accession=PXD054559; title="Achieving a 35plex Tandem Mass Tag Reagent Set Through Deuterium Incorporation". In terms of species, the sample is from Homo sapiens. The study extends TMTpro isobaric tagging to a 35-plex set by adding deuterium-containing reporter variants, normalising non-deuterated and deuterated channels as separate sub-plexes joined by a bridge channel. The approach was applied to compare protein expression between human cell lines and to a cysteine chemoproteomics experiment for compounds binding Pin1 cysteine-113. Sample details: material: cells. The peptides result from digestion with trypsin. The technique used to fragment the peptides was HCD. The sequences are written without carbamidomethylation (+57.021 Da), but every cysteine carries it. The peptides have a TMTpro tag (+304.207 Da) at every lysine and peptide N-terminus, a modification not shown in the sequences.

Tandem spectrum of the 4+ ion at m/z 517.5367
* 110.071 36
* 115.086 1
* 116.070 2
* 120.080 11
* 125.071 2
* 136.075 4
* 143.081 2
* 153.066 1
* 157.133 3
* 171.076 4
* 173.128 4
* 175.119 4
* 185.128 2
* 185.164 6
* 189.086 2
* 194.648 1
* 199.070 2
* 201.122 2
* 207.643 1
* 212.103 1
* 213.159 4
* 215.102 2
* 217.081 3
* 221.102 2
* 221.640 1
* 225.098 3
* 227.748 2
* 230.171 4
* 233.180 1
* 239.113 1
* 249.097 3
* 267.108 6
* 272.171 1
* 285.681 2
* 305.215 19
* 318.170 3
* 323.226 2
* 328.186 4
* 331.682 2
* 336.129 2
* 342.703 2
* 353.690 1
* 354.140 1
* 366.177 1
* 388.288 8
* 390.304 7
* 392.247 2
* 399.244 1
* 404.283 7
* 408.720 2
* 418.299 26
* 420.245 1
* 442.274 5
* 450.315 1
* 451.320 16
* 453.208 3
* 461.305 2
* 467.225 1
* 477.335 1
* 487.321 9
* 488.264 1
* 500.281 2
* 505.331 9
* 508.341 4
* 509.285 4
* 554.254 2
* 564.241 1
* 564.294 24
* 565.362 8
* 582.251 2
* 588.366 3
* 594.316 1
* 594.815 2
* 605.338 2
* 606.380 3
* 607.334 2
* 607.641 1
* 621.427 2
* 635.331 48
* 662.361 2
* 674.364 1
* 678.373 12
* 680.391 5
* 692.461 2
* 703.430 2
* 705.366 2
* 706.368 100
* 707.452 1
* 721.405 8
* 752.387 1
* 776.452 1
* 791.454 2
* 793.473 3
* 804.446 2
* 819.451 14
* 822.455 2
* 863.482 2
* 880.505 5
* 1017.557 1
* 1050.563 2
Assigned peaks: {"451.320": "y1", "565.362": "y2", "680.391": "y3", "793.473": "y4", "880.505": "y5", "1017.557": "y6", "509.285": "y6^2", "418.299": "b1", "505.331": "b2", "606.380": "b3", "721.405": "b4", "822.455": "b5", "1050.563": "b7", "594.316": "b8^2", "776.452": "y4-NH3", "863.482": "y5-NH3", "500.281": "y6-H2O^2", "487.321": "b2-H2O", "588.366": "b3-H2O", "804.446": "b5-H2O", "390.304": "a1", "477.335": "a2", "336.129": "int(EHS-H2O)", "354.140": "int(EHS)", "366.177": "int(VEH)", "453.208": "int(VEHS)", "467.225": "int(TVEH)", "110.071": "immonium H", "305.215": "cleaved tag", "594.815": "b8^2+i"}
Best candidate: LSTDTVEHSLDNK (99%)
Mods: only the fixed ones | Intensity explained: 34% | Cleavages seen: 11 of 12 | Protein match: Caspase-2 (CASP2, P42575) | Location: 156-168 | Order not shown by the fragments: V6-E7